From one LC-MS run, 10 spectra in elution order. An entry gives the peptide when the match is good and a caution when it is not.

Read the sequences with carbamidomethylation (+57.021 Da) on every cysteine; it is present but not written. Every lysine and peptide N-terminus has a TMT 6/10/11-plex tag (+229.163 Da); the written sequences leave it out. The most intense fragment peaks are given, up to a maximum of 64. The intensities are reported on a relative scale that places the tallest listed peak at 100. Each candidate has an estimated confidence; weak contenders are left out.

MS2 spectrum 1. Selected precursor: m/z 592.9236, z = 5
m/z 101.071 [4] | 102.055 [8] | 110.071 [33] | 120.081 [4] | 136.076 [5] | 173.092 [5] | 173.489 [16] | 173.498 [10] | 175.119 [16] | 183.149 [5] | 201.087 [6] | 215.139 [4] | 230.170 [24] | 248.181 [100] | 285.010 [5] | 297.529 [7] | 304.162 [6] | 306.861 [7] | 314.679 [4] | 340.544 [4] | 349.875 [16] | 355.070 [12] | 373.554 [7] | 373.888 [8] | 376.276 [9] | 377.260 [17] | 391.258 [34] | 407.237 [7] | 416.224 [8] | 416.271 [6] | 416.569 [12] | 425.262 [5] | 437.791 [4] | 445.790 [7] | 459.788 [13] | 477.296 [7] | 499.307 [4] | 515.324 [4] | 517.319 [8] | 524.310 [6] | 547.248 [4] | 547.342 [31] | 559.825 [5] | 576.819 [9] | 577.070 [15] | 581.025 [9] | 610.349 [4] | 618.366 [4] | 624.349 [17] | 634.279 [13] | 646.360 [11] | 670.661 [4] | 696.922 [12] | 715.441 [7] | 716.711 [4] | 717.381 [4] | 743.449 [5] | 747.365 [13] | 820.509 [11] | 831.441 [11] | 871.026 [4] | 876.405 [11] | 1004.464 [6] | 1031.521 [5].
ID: IIRVDHAGEYGANRIYAGQMAVLGR selected as M+1, 0.60 or other, 0.40
Observed mass: 2959.582 Da (M+1 peak)
Interpreted peaks: {"110.071": "Imm-H", "230.170": "whole tag", "175.119": "y1", "646.360": "y6", "831.441": "y8", "416.224": "y8++", "102.055": "Imm-E", "136.076": "Imm-Y", "101.071": "Imm-Q", "515.324": "y5"}

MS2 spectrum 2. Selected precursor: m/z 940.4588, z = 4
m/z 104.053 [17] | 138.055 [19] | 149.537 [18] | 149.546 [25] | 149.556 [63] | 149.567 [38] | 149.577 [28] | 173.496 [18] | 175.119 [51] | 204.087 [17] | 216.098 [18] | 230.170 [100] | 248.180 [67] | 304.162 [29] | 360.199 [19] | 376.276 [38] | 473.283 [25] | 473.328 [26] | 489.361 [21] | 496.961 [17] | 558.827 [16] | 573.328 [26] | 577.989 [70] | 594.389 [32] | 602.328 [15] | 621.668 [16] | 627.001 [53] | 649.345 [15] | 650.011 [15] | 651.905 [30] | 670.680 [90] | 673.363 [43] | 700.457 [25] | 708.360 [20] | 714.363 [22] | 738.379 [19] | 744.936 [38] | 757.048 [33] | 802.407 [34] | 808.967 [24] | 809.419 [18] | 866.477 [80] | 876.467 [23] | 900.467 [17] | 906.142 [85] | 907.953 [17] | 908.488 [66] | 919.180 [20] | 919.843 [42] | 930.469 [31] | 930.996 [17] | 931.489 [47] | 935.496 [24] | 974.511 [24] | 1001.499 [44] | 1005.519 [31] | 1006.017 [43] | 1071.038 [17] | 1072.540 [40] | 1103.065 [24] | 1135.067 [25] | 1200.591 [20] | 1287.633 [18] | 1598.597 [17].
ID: KKQDDADQDMM(ox)MAGMASQAAQEAEINAR selected as M+1, 0.55 or KKQDDADQDM(ox)MMAGMASQAAQEAEINAR selected as M+1, 0.40
The doubt is over which residue is modified.
Observed mass: 3757.806 Da (M+1 peak)
Interpreted peaks (best match): {"230.170": "whole tag", "670.680": "b11+++", "866.477": "b9++", "577.989": "b9+++", "175.119": "y1", "1001.499": "y9", "673.363": "y6", "1006.017": "b11++ M+1", "1072.540": "y10", "744.936": "b7++", "802.407": "y7", "757.048": "b14+++", "594.389": "b4++", "1005.519": "b11++", "930.469": "y8", "651.905": "b5++", "1135.067": "b14++", "473.283": "y4", "808.967": "b8++", "714.363": "b12+++", "1200.591": "y11", "360.199": "y3", "1287.633": "y12", "216.098": "int(SQ)", "104.053": "Imm-M", "496.961": "b7+++", "1071.038": "b12++", "621.668": "b10+++", "602.328": "y5"}

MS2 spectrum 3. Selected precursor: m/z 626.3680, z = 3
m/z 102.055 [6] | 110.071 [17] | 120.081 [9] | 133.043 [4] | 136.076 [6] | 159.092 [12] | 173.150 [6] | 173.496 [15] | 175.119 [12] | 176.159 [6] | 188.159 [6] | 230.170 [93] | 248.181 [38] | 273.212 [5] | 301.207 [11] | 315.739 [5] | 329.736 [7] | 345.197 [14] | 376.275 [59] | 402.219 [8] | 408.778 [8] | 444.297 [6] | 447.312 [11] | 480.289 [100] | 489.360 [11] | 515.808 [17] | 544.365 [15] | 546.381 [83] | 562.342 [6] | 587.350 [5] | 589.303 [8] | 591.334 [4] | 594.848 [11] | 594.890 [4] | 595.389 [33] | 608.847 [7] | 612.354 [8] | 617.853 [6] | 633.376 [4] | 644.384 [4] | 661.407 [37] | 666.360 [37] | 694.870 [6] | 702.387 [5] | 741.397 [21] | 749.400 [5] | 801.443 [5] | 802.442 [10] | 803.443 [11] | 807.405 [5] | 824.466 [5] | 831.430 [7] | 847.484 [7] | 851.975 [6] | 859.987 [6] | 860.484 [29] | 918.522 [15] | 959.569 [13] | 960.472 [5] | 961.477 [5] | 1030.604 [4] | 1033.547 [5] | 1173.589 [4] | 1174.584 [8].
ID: AKWDAWN(deam)GLK, 0.99
Precursor mass error: +0.3 ppm; Explained intensity: 56%; Observed mass: 1876.082 Da
Interpreted peaks: {"480.289": "b4++", "230.170": "whole tag", "546.381": "y3", "376.275": "y1", "661.407": "y4", "666.360": "b7++", "515.808": "b5++", "918.522": "y6", "959.569": "b4", "159.092": "Imm-W", "489.360": "y2", "301.207": "b1", "608.847": "b6++", "847.484": "y5", "329.736": "b2++", "694.870": "b8++", "273.212": "a1", "1033.547": "y7", "1030.604": "b5", "644.384": "y4-NH3"}

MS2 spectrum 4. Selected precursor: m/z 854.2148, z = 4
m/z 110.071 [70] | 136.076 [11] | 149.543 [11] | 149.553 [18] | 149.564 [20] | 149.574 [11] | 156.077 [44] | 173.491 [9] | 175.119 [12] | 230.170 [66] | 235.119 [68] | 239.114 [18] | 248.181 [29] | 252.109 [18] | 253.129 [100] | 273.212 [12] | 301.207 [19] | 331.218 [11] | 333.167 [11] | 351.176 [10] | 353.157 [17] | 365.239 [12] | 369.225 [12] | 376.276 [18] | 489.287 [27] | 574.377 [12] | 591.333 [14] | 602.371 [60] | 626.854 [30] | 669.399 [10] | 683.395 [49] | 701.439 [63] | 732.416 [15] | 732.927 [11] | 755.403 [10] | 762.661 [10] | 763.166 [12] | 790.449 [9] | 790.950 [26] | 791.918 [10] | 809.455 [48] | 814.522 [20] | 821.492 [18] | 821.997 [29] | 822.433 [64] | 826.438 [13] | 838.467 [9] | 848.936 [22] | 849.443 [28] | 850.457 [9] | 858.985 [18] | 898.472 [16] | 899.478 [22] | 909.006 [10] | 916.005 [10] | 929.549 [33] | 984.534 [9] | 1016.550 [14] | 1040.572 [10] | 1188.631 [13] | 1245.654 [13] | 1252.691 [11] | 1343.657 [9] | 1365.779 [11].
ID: no reliable match
Observed mass: 3412.830 Da

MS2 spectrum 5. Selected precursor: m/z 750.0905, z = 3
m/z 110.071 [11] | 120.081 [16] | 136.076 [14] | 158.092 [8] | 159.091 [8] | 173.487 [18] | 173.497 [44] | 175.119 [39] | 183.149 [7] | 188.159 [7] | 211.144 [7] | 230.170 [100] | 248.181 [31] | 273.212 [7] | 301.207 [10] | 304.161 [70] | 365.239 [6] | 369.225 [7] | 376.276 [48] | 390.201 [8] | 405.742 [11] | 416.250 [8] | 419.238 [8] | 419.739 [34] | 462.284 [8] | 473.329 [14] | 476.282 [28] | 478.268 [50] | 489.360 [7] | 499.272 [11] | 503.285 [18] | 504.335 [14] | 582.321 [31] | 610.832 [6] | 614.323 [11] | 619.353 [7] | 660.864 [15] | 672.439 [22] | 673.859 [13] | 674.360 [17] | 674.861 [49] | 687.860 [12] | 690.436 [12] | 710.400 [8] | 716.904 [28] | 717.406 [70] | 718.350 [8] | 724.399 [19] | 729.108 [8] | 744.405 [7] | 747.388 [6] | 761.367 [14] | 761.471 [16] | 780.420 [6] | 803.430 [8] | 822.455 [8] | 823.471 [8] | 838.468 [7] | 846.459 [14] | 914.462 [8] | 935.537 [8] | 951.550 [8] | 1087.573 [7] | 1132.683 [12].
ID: CLPQADQAPLVVQVQPPR selected as M+3, 0.50 or other, 0.50
Observed mass: 2247.250 Da (M+3 peak)
Interpreted peaks: {"230.170": "whole tag", "175.119": "y1", "582.321": "b3-H2O", "503.285": "b2", "1132.683": "y10", "914.462": "b6", "158.092": "y1-NH3", "390.201": "b1", "823.471": "y7", "369.225": "y3", "619.353": "y17+++"}

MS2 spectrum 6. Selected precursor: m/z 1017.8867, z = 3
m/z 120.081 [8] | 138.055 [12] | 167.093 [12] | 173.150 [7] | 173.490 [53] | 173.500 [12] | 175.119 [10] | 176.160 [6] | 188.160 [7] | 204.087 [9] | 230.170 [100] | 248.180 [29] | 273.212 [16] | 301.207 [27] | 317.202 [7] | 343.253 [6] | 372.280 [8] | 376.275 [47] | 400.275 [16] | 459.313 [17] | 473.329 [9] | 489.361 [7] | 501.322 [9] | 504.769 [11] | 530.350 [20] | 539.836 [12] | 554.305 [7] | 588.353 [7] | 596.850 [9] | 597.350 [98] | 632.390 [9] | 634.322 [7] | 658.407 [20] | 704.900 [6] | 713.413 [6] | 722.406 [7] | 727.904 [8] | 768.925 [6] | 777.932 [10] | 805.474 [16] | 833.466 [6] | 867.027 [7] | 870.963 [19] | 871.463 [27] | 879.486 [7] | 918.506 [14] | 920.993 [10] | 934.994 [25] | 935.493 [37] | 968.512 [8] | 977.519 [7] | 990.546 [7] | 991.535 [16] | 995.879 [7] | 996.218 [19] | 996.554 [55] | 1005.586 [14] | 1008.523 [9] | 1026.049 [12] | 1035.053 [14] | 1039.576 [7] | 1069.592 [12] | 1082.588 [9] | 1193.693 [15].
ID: AVTGYKDPYTGEQISLFQAM(ox)K selected as M+1, 0.99
Explained intensity: 68%; Observed mass: 3050.638 Da (M+1 peak)
Interpreted peaks: {"230.170": "whole tag", "597.350": "b7++", "996.554": "p-CH4SO+++ M+1", "376.275": "y1", "935.493": "b13++ M+1", "301.207": "b1", "871.463": "b12++ M+1", "934.994": "b13++", "658.407": "y4-CH4SO", "530.350": "y3-CH4SO", "870.963": "b12++", "996.218": "p-CH4SO+++", "459.313": "y2-CH4SO", "991.535": "b14++", "805.474": "y5-CH4SO", "273.212": "a1", "400.275": "b2", "1193.693": "b7", "1005.586": "y7-CH4SO", "1035.053": "b15++", "539.836": "b6++", "1026.049": "b15-H2O++", "1069.592": "y7", "777.932": "b10++", "1082.588": "b16-H2O++", "473.329": "a3", "501.322": "b3", "372.280": "a2", "120.081": "Imm-F", "722.406": "y4", "768.925": "b10-H2O++"}

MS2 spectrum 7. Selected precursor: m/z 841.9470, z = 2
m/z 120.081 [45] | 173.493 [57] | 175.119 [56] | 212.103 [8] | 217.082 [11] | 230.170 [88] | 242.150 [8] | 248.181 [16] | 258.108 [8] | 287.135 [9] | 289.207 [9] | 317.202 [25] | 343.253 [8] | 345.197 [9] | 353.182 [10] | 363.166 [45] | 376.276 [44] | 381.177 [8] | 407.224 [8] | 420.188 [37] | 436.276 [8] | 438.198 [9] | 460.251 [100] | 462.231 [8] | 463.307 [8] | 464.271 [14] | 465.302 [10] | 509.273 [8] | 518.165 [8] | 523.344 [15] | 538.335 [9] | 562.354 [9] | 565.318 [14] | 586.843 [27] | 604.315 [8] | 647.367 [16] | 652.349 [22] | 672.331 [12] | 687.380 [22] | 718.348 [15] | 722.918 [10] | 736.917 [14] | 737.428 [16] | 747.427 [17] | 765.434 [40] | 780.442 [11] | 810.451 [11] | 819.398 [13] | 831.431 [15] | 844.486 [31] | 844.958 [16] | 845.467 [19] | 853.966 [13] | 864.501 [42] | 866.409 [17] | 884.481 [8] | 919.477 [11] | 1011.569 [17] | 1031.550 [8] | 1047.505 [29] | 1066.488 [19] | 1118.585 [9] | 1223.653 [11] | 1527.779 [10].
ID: SFTSLVFPN(deam)GVER, 0.99
Precursor mass error: -5.0 ppm; Explained intensity: 44%; Observed mass: 1681.879 Da
Interpreted peaks: {"460.251": "y4", "230.170": "whole tag", "175.119": "y1", "120.081": "Imm-F", "864.501": "b6", "765.434": "b5", "317.202": "b1", "652.349": "b4", "1011.569": "b7", "747.427": "b5-H2O", "565.318": "b3", "464.271": "b2", "819.398": "y7", "672.331": "y6", "1223.653": "b9", "1118.585": "y10", "289.207": "a1", "287.135": "y2-NH3", "436.276": "a2", "1031.550": "y9"}

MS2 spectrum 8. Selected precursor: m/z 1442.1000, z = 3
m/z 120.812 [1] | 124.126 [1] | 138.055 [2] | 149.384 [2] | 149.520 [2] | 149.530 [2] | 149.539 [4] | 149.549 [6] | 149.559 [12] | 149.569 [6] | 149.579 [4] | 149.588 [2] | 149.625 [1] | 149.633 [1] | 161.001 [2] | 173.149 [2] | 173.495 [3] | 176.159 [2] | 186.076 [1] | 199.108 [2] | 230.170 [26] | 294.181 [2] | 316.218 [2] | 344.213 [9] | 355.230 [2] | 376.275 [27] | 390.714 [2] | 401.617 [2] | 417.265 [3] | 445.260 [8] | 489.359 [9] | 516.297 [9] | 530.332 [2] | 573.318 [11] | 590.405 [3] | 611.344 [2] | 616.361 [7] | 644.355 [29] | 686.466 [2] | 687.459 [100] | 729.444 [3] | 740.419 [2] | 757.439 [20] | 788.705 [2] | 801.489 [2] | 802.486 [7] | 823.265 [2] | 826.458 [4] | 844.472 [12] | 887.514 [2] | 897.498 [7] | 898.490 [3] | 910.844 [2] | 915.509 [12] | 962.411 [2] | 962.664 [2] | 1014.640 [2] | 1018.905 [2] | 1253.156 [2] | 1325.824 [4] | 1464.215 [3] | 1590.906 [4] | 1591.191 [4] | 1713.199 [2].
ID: NTAGAISAPSESTETIICKDEYEAPTIVLDPTIK selected as M+2, 0.90
Explained intensity: 77%; Observed mass: 4323.278 Da (M+2 peak)
Interpreted peaks: {"687.459": "y4", "644.355": "b5", "376.275": "y1", "230.170": "whole tag", "757.439": "b6", "844.472": "b7", "915.509": "b8", "573.318": "b4", "344.213": "b1", "516.297": "b3", "489.359": "y2", "445.260": "b2", "616.361": "a5", "802.486": "y5", "897.498": "b8-H2O", "1325.824": "y10", "826.458": "b7-H2O", "417.265": "a2", "729.444": "a6", "590.405": "y3", "898.490": "b8-NH3", "1014.640": "y7", "1253.156": "b20++", "887.514": "a8", "740.419": "b6-NH3", "316.218": "a1", "199.108": "int(PT)"}

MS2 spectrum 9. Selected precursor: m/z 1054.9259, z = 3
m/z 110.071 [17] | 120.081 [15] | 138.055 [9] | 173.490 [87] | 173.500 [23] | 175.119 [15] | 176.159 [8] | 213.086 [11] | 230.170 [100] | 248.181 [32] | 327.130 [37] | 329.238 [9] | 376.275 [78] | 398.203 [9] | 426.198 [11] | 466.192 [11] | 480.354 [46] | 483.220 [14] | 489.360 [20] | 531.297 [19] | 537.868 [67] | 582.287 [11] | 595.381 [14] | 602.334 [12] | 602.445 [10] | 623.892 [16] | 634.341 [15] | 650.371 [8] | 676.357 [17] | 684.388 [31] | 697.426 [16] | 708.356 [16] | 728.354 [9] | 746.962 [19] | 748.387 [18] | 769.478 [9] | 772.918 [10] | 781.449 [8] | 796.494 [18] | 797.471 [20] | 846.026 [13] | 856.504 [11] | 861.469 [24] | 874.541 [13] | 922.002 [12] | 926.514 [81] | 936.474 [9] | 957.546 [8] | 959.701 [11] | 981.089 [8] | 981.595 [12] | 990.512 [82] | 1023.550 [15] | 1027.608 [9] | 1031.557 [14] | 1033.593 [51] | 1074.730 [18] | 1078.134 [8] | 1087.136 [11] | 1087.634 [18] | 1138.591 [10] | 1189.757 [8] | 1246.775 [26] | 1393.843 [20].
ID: GM(ox)SLNLEPDNVGVVVFGN(deam)DKLIK, 0.99
Precursor mass error: -1.8 ppm; Explained intensity: 71%; Observed mass: 3161.756 Da
Interpreted peaks: {"230.170": "whole tag", "990.512": "b7", "926.514": "b7-CH4SO", "376.275": "y1", "537.868": "y5++", "1033.593": "p-CH4SO+++", "480.354": "y4++", "327.130": "int(PDN)", "684.388": "b5-CH4SO", "1246.775": "y7", "861.469": "b6", "489.360": "y2", "1393.843": "y8", "797.471": "b6-CH4SO", "746.962": "y9++", "748.387": "b5", "1074.730": "y5", "1087.634": "y16++ M+1", "796.494": "y10++", "623.892": "y7++", "697.426": "y8++", "120.081": "Imm-F", "634.341": "b4", "483.220": "int(PDNVG)", "595.381": "y6++", "846.026": "y11++", "874.541": "y12++", "981.595": "y14++ M+1", "426.198": "int(PDNV)", "213.086": "int(PD)", "959.701": "y4", "582.287": "int(PDNVGV)", "1087.136": "y16++", "602.445": "y3", "1138.591": "b9-CH4SO", "1189.757": "y6", "1078.134": "y16-H2O++", "981.089": "y14++"}

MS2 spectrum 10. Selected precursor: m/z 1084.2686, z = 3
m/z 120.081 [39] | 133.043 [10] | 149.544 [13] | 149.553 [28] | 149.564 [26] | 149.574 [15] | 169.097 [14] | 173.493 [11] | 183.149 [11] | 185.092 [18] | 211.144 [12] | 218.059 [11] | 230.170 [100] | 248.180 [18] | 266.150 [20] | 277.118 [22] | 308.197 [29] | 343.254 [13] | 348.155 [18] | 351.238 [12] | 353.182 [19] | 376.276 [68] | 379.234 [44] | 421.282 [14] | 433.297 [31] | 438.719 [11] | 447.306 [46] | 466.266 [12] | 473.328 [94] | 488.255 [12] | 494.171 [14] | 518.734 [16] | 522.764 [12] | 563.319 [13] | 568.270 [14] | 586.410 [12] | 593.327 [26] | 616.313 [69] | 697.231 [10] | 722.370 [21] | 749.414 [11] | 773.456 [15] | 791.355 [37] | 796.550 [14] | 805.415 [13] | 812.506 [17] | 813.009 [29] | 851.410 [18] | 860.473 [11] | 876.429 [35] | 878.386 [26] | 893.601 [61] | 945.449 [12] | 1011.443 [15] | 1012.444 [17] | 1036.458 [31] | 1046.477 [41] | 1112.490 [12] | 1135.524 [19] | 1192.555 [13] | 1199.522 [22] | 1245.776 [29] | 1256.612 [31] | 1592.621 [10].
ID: AGSACDSPAPIPSVSPPLAPSPAPPLLPK selected as M+1, 0.90
Explained intensity: 50%; Observed mass: 3249.784 Da (M+1 peak)
Interpreted peaks: {"230.170": "whole tag", "473.328": "y2", "376.276": "y1", "893.601": "y6", "447.306": "y6++", "379.234": "int(PAPI)", "1046.477": "b9", "791.355": "b6", "1256.612": "b11", "1245.776": "y10", "813.009": "y14++ M+1", "308.197": "int(PIP)", "878.386": "b7", "266.150": "int(PAP)", "353.182": "int(SPAP)", "812.506": "y14++", "421.282": "int(PPLL)", "796.550": "y5", "563.319": "int(PAPIPS)", "466.266": "int(PLAPS)", "586.410": "y3", "133.043": "Imm-C(cam)"}

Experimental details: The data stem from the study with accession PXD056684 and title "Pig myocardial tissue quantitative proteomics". Species: Sus scrofa domesticus. The study asks how low cumulative doses of doxorubicin affect the myocardium of pigs with pre-existing left ventricular pressure overload from aortic banding. Sixteen pigs were split into control, doxorubicin, banding and banding plus doxorubicin groups, and the heart tissue was analysed by TMT10plex quantitative proteomics, with groups mixed within each multiplex run. Myocardial proteins were digested with trypsin on 30K filters and labelled with TMT10plex. Peptides were separated on a 50 cm C18 nano-column with a 300 min gradient and analysed on an Orbitrap Fusion by DDA with HCD fragmentation. The sample: strain: Large White; material: myocardial tissue. The digest was prepared with trypsin. MS2 spectra: HCD, acquired on Orbitrap Fusion.